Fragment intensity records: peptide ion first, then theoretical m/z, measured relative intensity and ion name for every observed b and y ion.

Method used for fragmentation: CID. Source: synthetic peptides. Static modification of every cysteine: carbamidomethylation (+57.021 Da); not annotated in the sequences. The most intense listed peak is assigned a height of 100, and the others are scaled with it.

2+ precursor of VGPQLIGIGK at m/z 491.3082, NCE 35
204.134 6 y2
317.218 2 y3
374.240 10 y4
382.208 1 b4
413.263 100 y8^2+
441.774 19 y9^2+
600.408 7 y6
608.377 4 b6
728.466 2 y7
778.482 4 b8
825.519 4 y8
882.541 4 y9

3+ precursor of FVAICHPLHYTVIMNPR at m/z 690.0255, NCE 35
247.144 7 b2
259.131 2 y4^2+
272.172 2 y2
318.181 7 b3
386.215 2 y3
413.207 1 b7^2+
415.731 1 y7^2+
431.265 2 b4
497.263 3 y8^2+
517.255 13 y4
538.279 9 b9^2+
565.792 3 y9^2+
591.296 3 b5
619.811 10 b10^2+
622.334 1 y10^2+
630.339 18 y5
670.334 21 b11^2+
719.869 9 b12^2+
728.355 6 b6
729.408 12 y6
739.390 9 y12^2+
776.411 5 b13^2+
819.406 34 y13^2+
830.455 20 y7
841.931 2 b14^2+
875.948 22 y14^2+
898.952 3 b15^2+
911.466 100 y15^2+
938.492 3 b8
947.479 2 b16^2+
961.000 2 y16^2+
993.519 7 y8
1075.551 2 b9
1340.714 2 y11

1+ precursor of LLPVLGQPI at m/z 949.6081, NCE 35
423.297 4 b4
527.319 3 y5
536.381 10 b5
593.402 4 b6
721.461 100 b7
723.440 36 y7
818.513 6 b8
836.524 6 y8

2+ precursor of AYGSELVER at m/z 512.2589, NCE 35
175.119 10 y1
235.108 25 b2
292.129 6 b3
304.162 13 y2
379.161 5 b4
395.209 3 y7^2+
403.230 17 y3
476.740 14 y8^2+
516.314 1 y4
621.288 8 b6
645.357 14 y5
720.356 8 b7
732.389 11 y6
789.410 100 y7
849.399 5 b8

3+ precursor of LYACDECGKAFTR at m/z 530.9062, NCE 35
277.155 8 b2
348.192 2 b3
542.248 3 y9^2+
622.367 15 y5
658.276 100 b11^2+
739.314 10 y12^2+

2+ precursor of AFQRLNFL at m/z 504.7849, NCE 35
219.113 13 b2
279.170 43 y2
347.171 5 b3
365.703 4 b6^2+
393.213 9 y3
395.732 10 y6^2+
439.238 100 b7^2+
469.266 5 y7^2+
616.357 21 b5
662.398 14 y5
730.399 56 b6
790.457 33 y6
877.468 21 b7

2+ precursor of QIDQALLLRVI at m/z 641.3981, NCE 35
231.170 5 y2
242.150 4 b2
357.177 3 b3
387.271 32 y3
463.313 3 y8^2+
485.235 4 b4
500.355 24 y4
520.827 5 y9^2+
526.317 34 b9^2+
556.273 16 b5
575.851 100 b10^2+
577.369 13 y10^2+
613.440 96 y5
669.357 4 b6
726.524 12 y6
782.441 13 b7
797.561 7 y7
895.525 17 b8
925.619 5 y8
1040.646 14 y9
1051.626 11 b9
1150.694 2 b10